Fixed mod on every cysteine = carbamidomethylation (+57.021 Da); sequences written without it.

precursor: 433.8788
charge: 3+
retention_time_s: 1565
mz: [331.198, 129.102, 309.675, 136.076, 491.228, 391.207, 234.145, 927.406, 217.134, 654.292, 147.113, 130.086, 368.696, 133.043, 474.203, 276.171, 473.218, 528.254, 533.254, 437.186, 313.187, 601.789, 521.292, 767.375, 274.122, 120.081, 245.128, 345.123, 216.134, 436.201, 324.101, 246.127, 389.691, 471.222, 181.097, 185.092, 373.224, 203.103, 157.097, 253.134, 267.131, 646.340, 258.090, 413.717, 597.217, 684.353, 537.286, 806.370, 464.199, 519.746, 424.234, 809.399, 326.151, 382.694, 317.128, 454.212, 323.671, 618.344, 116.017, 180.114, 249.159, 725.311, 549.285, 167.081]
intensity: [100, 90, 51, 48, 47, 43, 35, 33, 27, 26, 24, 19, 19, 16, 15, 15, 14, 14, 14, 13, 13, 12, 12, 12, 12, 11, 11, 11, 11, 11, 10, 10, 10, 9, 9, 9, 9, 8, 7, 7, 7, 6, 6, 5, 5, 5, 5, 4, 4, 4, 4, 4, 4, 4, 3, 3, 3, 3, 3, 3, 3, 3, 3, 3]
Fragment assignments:
y1	147.113
y2	234.145
y3	331.198
y4	491.228
y5	654.292
y6	767.375
y7	927.406
y8(2+)	528.254
y9(2+)	601.789
b2	245.128
b3	373.224
b4	533.254
b4(2+)	267.131
b5	646.340
b5(2+)	323.671
b6	809.399
y1-H2O	129.102
y1-NH3	130.086
y2-H2O	216.134
y3-H2O	313.187
y3-H2O(2+)	157.097
y4-H2O	473.218
y4-NH3	474.203
y8-NH3(2+)	519.746
a2	217.134
a5	618.344
internal PS-H2O	167.081
internal PS	185.092
internal CL-CO	246.127
internal CP	258.090
internal CL	274.122
internal FK	276.171
internal YC	324.101
internal CPS	345.123
internal FKC	436.201
internal CLY	437.186
internal FKCL	549.285
internal CLYC	597.217
immonium F	120.081
immonium C(cam)	133.043
immonium Y	136.076
Peptide call: PFKCLYCPSK, probability 99%
Mass error: -0.4 ppm
Backbone bonds with an ion: 9 of 9
Measured neutral mass: 1298.615 Da

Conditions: Experimental condition: run type: standard. Fragmentation | HCD. The peptides are synthetic standards.